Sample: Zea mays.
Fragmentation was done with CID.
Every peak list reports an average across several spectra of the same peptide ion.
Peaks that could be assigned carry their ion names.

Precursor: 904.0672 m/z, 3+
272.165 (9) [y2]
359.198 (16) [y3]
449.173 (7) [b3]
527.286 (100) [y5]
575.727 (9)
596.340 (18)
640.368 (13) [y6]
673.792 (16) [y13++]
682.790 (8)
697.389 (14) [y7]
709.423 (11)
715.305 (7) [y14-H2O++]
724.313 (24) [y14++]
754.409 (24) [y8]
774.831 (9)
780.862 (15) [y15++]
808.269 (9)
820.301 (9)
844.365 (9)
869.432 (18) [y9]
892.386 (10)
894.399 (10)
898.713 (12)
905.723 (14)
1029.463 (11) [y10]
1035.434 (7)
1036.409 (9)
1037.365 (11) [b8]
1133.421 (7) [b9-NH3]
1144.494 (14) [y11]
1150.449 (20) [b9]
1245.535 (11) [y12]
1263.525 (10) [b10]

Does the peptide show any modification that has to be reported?
Yes, it is modified: carbamidomethylation on C15.

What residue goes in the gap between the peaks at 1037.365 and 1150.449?
The residue mass of leucine or isoleucine (L/I) is 113.084, which matches the gap of 113.084.

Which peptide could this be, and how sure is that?
FWDMDNNNILTTTDC[Carbamidomethyl]DGGLPASPR
Estimated confidence: high

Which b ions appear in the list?
b3, b8, b9 and b10.